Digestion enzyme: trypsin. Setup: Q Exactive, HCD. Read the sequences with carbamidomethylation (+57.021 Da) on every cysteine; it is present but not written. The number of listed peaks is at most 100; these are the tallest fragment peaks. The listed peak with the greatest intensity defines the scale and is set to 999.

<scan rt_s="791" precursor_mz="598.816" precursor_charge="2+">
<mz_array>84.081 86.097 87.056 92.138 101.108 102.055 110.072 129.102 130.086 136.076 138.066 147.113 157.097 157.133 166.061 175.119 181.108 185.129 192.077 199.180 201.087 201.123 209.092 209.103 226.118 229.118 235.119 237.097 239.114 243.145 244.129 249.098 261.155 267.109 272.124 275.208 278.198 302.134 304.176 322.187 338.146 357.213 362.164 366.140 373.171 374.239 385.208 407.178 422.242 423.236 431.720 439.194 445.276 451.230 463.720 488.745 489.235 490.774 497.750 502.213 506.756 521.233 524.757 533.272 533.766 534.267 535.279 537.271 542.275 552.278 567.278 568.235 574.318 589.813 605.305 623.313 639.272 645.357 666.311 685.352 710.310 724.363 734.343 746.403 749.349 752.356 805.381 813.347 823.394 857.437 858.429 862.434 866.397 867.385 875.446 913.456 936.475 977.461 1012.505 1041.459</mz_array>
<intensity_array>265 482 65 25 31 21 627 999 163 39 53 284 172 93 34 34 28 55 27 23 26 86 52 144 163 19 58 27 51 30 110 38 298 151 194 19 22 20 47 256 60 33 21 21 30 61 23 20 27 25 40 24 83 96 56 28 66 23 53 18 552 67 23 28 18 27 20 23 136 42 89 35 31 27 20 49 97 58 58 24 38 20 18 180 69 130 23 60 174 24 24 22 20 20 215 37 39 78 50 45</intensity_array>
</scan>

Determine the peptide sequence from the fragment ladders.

The precursor at m/z 598.816, charge 2+, has a neutral mass of 1195.617 Da.

y ions: C-terminus first, starting mass water plus a proton (19.018):
y1 147.113: +128.095 = K
y2 261.155: +114.042 = N
y3 374.239: +113.084 = L/I
y4 445.276: +71.037 = A
y5 574.318: +129.042 = E
y6 645.357: +71.039 = A
y7 746.403: +101.046 = T
y8 875.446: +129.043 = E
y9 1012.505: +137.059 = H
Spacing between the final y ion and MH+: 184.12 = tentatively A + L/I, order unknown

The b series goes from the N-terminus, and its starting value is a proton (1.007):
b2 185.129: +184.122 = tentatively A + L/I, order unknown
b3 322.187: +137.058 = H
b4 451.230: +129.043 = E
b5 552.278: +101.048 = T
b6 623.313: +71.035 = A
b7 752.356: +129.043 = E
b8 823.394: +71.038 = A
b9 936.475: +113.081 = L/I
From the final b ion to the whole peptide (MH+ minus water): 242.14 = tentatively E + L/I, or K + N, order unknown

So far the sequence reads <gap 184.122>HETAEALNK, with masses in place of the unread parts. I and L are not distinguished.

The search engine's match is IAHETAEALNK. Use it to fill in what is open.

184.122 = IA (calculated 184.121)
Whole peptide: calculated 1195.620 Da, measured 1195.617.

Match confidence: firm
Ion assignments:
  129.102 y1-H2O
  110.072 imm H
  506.756 y9 2+
  86.097 imm L/I
  261.155 y2
  147.113 y1
  84.081 imm K-NH3
  322.187 b3
  875.446 y8
  272.124 int(AEA)
  746.403 y7
  823.394 b8
  130.086 y1-NH3
  267.109 int(HE)
  209.103 int(AH)
  542.275 y10 2+
  752.356 b7
  244.129 y2-NH3
  451.230 b4
  157.133 a2
  445.276 y4
  87.056 imm N
  374.239 y3
  338.146 int(AHE)
  645.357 y6
  185.129 b2
  497.750 y9-H2O 2+
  239.114 int(HE-CO)
  1012.505 y9
  623.313 b6
  304.176 b3-H2O
  552.278 b5
  936.475 b9
  249.098 int(HE-H2O)
  357.213 y3-NH3
  101.108 imm K
  574.318 y5
  373.171 int(TAEA)
  243.145 y2-H2O
  181.108 int(AH-CO)
  533.272 y10-H2O 2+
  534.267 b5-H2O
  589.813 parent-H2O 2+
  201.087 int(AE)
  423.236 a4
  857.437 y8-H2O
  439.194 int(AHET)
  385.208 int(AEAL)
  805.381 b8-H2O
  102.055 imm E
  302.134 int(ETA)
  605.305 b6-H2O
  724.363 a7
  734.343 b7-H2O
  533.766 y10-NH3 2+